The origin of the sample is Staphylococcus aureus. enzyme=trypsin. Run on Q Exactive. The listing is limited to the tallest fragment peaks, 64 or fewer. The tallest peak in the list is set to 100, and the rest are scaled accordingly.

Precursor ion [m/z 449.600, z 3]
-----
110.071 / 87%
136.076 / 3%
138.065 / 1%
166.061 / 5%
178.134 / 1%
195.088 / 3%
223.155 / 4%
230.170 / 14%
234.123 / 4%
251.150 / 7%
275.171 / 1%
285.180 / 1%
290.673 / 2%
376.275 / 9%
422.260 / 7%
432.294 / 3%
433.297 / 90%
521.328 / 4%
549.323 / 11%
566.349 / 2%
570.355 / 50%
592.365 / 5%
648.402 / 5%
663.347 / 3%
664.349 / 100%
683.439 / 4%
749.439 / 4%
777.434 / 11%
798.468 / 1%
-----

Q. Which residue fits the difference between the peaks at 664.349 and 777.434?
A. Measured gap 113.085 versus residue mass 113.084: a match to leucine or isoleucine (L/I).

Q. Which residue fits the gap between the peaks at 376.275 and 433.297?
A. The difference is 57.022, which corresponds to glycine (G), residue mass 57.021.

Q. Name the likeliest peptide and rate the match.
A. [+229.1629]-GYVDLHGK[+229.1629] - high, 99%

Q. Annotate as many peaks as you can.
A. [(110.071, "immonium H"), (136.076, "immonium Y"), (195.088, "int. HG"), (223.155, "int. LH-CO"), (230.170, "cleaved tag"), (251.150, "int. LH"), (376.275, "y1"), (422.260, "a2"), (433.297, "y2"), (521.328, "a3"), (549.323, "b3"), (570.355, "y3"), (664.349, "b4"), (683.439, "y4"), (749.439, "a5"), (777.434, "b5"), (798.468, "y5")]

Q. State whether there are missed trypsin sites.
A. No missed sites.

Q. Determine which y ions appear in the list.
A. y1, y2, y3, y4 and y5.

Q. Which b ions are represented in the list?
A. b3, b4 and b5.